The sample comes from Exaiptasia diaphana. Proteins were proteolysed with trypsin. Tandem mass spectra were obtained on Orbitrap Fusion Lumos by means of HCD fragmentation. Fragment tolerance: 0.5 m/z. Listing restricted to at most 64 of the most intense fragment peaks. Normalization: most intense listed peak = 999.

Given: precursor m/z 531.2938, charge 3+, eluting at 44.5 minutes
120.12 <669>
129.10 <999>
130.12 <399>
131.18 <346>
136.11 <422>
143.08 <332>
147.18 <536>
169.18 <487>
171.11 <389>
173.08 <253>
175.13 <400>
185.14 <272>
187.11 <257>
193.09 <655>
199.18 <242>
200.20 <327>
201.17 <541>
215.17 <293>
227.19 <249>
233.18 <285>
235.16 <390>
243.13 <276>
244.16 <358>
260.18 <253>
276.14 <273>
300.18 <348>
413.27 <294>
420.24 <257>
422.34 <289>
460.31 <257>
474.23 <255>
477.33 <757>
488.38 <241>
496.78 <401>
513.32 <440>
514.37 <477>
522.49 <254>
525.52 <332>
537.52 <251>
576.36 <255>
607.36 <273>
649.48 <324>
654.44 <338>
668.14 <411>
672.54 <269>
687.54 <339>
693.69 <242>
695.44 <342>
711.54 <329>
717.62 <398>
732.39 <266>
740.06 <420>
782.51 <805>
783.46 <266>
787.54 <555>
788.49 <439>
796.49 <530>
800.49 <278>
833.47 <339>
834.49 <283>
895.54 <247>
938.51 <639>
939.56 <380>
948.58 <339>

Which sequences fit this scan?
* LGLEIQGVSGTDFKK [confident]

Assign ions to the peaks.
immonium F: 120.12
y1-H2O: 129.10
a2: 143.08
y1: 147.18
b2: 171.11
b4: 413.27
y3: 422.34
prec-H2O^3: 525.52
y4: 537.52
b6: 654.44
y6: 695.44
y13^2 or b7: 711.54
y14^2: 740.06
y7: 782.51
y7+i: 783.46
y9: 938.51
y9+i: 939.56